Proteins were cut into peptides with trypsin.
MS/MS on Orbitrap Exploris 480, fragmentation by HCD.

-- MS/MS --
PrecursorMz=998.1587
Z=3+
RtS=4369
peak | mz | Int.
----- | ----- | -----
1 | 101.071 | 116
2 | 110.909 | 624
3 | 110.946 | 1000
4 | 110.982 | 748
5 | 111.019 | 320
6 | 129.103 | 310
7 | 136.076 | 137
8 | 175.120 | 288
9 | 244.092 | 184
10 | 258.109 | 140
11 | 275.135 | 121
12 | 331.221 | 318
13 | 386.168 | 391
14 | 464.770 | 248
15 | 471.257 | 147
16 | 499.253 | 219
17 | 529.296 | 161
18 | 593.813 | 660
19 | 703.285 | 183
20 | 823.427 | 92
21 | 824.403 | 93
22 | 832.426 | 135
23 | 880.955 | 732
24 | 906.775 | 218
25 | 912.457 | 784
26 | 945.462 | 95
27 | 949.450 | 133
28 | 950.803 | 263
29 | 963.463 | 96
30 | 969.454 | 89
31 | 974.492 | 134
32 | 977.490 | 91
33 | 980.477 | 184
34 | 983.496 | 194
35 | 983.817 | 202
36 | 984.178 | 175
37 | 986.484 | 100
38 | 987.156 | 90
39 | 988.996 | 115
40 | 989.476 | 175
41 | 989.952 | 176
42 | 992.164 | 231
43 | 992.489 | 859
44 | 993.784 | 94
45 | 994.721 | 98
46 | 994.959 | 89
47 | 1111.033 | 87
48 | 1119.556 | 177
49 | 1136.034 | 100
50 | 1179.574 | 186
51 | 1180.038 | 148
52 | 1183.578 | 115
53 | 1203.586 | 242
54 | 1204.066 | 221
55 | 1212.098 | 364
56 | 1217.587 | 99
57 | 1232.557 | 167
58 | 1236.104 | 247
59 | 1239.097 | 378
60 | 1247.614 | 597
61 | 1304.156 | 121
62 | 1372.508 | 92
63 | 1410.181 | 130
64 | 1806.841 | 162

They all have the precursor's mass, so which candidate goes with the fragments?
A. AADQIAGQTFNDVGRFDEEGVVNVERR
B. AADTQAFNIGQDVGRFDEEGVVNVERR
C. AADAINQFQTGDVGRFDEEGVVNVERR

Answer: A
Totals of matched b and y ions: 18 for A, 12 for B and 11 for C.

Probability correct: 99%
Peak annotations: Imm-Q = 101.071, y1 = 175.120, int. DQ = 244.092, b3 = 258.109, y2 = 331.221, b4 = 386.168, y8^2+ = 464.770, a5 = 471.257, b5 = 499.253, y9^2+ = 529.296, y10^2+ = 593.813, y15^2+ = 880.955, y24^3+ = 912.457, y25^3+ = 950.803, y17-H2O^2+ = 986.484, parent-H2O^3+ = 992.164, parent-NH3^3+ = 992.489, b21^2+ = 1111.033, y19^2+ = 1119.556, y20^2+ = 1183.578, y21-NH3^2+ = 1203.586, y21^2+ = 1212.098, b23^2+ = 1217.587, b12 = 1232.557, y22-NH3^2+ = 1239.097, y22^2+ = 1247.614, y23^2+ = 1304.156, b17 = 1806.841